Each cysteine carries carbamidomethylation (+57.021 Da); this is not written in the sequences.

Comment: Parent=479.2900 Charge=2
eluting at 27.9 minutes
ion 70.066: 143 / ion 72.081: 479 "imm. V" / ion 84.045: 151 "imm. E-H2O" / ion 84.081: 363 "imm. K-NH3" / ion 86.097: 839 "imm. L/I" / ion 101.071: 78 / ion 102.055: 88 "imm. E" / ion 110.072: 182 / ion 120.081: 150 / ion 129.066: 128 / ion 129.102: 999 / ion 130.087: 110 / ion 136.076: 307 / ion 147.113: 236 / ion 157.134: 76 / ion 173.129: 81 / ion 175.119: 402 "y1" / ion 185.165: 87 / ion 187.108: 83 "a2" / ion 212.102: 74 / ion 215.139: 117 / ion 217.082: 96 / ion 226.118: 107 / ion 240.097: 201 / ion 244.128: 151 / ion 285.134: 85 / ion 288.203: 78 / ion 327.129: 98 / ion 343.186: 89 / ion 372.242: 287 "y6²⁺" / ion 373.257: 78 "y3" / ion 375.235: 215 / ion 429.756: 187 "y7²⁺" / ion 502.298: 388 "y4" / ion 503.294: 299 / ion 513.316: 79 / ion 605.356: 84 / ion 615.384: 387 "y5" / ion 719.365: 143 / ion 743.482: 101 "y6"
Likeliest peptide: VDKIEVVR
Match confidence: 0.99
Formula: C42H76N12O13
Matched intensity: 46%
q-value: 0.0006

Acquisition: Digestion: trypsin.